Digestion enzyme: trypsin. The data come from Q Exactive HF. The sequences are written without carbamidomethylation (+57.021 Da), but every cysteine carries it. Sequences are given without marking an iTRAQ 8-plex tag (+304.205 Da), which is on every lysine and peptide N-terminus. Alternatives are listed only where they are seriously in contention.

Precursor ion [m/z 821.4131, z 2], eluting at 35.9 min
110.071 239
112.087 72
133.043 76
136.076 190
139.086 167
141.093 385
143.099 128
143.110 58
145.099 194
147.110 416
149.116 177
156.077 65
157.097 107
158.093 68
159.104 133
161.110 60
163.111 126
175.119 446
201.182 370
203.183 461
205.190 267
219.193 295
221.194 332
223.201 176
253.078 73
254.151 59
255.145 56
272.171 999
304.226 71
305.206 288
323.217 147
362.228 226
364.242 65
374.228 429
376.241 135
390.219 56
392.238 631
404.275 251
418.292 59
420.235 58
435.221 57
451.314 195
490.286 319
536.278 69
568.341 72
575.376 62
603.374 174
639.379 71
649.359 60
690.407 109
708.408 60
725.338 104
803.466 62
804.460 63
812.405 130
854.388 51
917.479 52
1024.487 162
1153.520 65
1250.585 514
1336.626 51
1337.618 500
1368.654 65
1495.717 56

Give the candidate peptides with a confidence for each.
SPEGLEYNLCR
How sure: 99%

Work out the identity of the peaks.
| m/z | ion |
|---|---|
| 392.238 | b1 |
| 1250.585 | y10 |
| 175.119 | y1 |
| 136.076 | Imm-Y |
| 1024.487 | y8 |
| 812.405 | precursor-18(2+) |
| 725.338 | y5 |
| 133.043 | Imm-C(cam) |
| 112.087 | Imm-R-17 |
| 158.093 | y1-17 |
| 1153.520 | y9 |
| 917.479 | b6 |
| 854.388 | y6 |

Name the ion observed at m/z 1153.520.
m/z 1153.520 is assigned as y9, that is, the last 9 residues (EGLEYNLCR), charge 1+.

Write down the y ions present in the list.
y1, y5, y6, y8, y9 and y10.

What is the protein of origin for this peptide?
Glucosylceramidase (C7M84_016509, A0A423SN09), residues 459 to 469; number of other genes with the same peptide: 1.